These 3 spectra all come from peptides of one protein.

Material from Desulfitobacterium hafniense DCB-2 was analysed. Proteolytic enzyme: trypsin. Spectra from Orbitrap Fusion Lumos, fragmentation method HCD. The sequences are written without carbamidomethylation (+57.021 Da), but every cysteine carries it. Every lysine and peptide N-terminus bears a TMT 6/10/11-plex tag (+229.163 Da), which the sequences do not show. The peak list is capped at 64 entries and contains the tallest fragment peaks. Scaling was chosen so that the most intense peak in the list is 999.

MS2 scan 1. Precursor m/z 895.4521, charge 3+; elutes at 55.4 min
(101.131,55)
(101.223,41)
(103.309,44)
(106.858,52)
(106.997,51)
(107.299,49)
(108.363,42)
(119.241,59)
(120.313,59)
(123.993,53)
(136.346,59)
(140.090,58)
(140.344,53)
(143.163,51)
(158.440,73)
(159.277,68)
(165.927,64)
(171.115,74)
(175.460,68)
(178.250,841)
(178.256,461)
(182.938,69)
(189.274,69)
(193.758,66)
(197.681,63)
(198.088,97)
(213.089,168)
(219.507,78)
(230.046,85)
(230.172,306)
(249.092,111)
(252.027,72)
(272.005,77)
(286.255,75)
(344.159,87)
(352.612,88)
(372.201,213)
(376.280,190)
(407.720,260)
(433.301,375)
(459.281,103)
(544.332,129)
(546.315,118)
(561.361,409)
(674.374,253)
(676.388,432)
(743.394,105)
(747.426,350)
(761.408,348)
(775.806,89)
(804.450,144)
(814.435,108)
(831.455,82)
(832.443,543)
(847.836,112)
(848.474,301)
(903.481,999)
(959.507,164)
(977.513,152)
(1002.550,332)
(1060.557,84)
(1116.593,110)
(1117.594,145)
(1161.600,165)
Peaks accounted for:
y1 +K	376.280
y2 +G	433.301
y3 +Q	561.361
y4 +D	676.388
y5 +A	747.426
y6 +T	848.474
y7 +E	977.513
b2 +TQ	459.281
b3 +S	546.315
b4 +Q	674.374
b5 +S	761.408
b6 +A	832.443
b7 +A	903.481
b8 +V	1002.550
b9 +N	1116.593
y3-NH3	544.332
y6-NH3	831.455
y7-H2O	959.507
y8-CH4SO	1060.557
y9-CH4SO	1161.600
b5-H2O	743.394
b6-H2O	814.435
a6	804.450
internal-AV	171.115
internal-TM[Oxidation]	249.092
internal-QSQ	344.159
cleaved tag	230.172
b9 iso1	1117.594
Assignment: TQSQSAAVNSQQTM[Oxidation]ETADQGK, 0.99

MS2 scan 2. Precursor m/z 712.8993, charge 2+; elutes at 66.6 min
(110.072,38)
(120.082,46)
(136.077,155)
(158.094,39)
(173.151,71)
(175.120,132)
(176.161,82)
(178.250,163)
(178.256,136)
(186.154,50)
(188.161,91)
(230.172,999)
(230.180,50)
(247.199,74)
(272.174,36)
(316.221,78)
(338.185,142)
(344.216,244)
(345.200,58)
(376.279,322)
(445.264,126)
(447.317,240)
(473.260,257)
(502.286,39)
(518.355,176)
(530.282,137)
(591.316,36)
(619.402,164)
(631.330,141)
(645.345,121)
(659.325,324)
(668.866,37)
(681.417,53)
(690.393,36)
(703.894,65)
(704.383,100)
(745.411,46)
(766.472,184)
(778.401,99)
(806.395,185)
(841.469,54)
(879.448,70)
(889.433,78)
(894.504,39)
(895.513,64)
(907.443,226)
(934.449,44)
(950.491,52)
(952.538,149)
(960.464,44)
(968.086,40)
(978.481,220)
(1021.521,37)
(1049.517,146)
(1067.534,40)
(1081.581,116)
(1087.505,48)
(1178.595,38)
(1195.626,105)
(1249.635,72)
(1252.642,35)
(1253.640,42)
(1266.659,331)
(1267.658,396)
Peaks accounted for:
y1 +K	376.279
y2 +A	447.317
y3 +A	518.355
y4 +T	619.402
y5 +F	766.472
y6 +E	895.513
y7 +G	952.538
y8 +E	1081.581
b1 +N	344.216
b2 +E	473.260
b3 +G	530.282
b4 +E	659.325
b5 +F	806.395
b6 +T	907.443
b7 +A	978.481
b8 +A	1049.517
b6-H2O	889.433
b7-H2O	960.464
a1	316.221
a2	445.264
a3	502.286
a4	631.330
a5	778.401
a6	879.448
a7	950.491
a8	1021.521
prec-H2O 2+	703.894
prec-NH3 2+	704.383
F immonium	120.082
cleaved tag	230.172
Assignment: NEGEFTAAK, 0.99

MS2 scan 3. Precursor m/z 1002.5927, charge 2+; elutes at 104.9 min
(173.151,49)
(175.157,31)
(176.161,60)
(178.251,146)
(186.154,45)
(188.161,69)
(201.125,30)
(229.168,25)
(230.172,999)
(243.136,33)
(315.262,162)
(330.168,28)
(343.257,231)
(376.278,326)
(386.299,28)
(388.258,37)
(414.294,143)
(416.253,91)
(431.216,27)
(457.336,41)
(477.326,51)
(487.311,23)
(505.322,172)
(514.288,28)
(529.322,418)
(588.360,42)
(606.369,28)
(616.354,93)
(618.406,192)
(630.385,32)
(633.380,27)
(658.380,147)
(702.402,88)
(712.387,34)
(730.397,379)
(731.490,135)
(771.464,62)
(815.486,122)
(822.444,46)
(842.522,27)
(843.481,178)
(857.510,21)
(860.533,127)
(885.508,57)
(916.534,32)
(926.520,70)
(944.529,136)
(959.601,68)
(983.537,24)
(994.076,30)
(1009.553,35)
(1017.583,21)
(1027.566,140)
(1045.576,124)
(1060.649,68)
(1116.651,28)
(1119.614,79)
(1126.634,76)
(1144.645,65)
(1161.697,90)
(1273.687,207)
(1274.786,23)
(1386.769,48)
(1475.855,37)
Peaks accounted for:
y1 +K	376.278
y2 +E	505.322
y3 +L	618.406
y4 +I	731.490
y5 +E	860.533
y6 +V	959.601
y7 +T	1060.649
y8 +T	1161.697
y9 +L	1274.786
y11 +SN	1475.855
b1 +L	343.257
b2 +A	414.294
b3 +D	529.322
b4 +S	616.354
b5 +N	730.397
b6 +L	843.481
b7 +T	944.529
b8 +T	1045.576
b9 +V	1144.645
b10 +E	1273.687
b11 +I	1386.769
y2-H2O	487.311
y5-H2O	842.522
b5-H2O	712.387
b7-H2O	926.520
b8-H2O	1027.566
b9-H2O	1126.634
a1	315.262
a2	386.299
a4	588.360
a5	702.402
a6	815.486
a7	916.534
a8	1017.583
a9	1116.651
prec-NH3 2+	994.076
internal-TV	201.125
internal-EI	243.136
internal-TVE	330.168
internal-TTVE	431.216
cleaved tag	230.172
Assignment: LADSNLTTVEILEK, 0.99

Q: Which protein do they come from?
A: Methyl-accepting chemotaxis sensory transducer (Dhaf_4430, B8FVN3).

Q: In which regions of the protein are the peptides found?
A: NEGEFTAAK (63-71), TQSQSAAVNSQQTMETADQGK (278-298), LADSNLTTVEILEK (516-529).

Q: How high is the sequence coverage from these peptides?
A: 44 of 641 amino acid residues (7%).